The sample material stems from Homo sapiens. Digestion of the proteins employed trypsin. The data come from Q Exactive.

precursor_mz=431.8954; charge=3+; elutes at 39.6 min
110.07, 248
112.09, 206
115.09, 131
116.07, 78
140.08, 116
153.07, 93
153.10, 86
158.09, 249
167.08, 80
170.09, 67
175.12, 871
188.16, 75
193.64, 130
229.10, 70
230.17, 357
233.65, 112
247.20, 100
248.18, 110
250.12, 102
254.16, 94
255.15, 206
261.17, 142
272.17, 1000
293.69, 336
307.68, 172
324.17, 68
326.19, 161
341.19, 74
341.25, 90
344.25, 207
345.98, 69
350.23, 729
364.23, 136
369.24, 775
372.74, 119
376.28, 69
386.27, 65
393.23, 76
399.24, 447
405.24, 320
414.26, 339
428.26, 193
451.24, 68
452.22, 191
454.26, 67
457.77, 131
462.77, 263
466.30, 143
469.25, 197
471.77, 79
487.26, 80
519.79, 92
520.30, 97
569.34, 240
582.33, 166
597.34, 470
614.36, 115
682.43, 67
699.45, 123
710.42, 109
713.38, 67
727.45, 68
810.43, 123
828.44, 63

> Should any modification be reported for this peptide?
Yes. On the peptide: a TMT 6/10/11-plex tag on the N-terminus and phosphorylation on S6.

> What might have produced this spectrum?
(+229.16)-RPMLQS(+79.97)PR
Match confidence: 0.99

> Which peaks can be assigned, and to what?
112.09 -> immonium R-17 | 158.09 -> y1-17 | 175.12 -> y1 | 193.64 -> b1^2+ | 229.10 -> int(PM) | 230.17 -> intact tag | 233.65 -> b2-17^2+ | 254.16 -> y2-18 | 255.15 -> y2-17 | 272.17 -> y2 | 307.68 -> b3^2+ | 341.19 -> y3-98 | 364.23 -> b4^2+ | 386.27 -> b1 | 399.24 -> p-98^3+ | 428.26 -> b5^2+ | 462.77 -> b6-98^2+ | 466.30 -> b2-17 | 469.25 -> y4-98 | 582.33 -> y5-98 | 597.34 -> b3-17 | 614.36 -> b3 | 699.45 -> a4 | 710.42 -> b4-17 | 713.38 -> y6-98 | 727.45 -> b4 | 810.43 -> y7-98

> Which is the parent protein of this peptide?
Kelch-like protein 5 (KLHL5, Q96PQ7), residues 451 to 458.